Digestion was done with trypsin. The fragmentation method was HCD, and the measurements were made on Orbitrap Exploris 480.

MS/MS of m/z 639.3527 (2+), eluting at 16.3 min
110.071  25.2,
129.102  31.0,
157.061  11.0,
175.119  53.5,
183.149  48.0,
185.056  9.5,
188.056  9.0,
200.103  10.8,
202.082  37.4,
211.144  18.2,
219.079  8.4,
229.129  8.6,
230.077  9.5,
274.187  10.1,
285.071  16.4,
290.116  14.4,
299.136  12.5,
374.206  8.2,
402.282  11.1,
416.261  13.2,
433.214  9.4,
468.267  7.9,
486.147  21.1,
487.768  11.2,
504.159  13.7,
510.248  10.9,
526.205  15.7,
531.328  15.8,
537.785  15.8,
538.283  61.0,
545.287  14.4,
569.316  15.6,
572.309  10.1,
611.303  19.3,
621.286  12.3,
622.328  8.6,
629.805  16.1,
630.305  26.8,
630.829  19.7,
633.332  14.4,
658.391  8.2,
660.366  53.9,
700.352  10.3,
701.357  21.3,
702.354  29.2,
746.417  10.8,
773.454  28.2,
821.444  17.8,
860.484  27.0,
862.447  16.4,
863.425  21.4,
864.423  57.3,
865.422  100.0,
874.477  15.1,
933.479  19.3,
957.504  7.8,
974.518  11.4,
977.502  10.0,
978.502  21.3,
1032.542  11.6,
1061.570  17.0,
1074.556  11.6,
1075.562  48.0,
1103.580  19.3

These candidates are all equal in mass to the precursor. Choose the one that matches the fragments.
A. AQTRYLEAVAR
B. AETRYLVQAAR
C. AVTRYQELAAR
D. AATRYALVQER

A; AQTRYLEAVAR.

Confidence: confident
Fragment annotation:
- 175.119: y1
- 200.103: b2
- 229.129: y2-NH3
- 416.261: y4
- 630.829: parent-NH3++
- 658.391: y6
- 821.444: y7
- 862.447: b7
- 933.479: b8
- 1032.542: b9
- 1061.570: y9-NH3
- 1103.580: b10
Looks chimeric with: SNPIYMTHGVR, charge 2, m/z 637.82; its peaks: b2 202.082, y2 274.187, b3 299.136, y4 468.267, y5 569.316, y6 700.352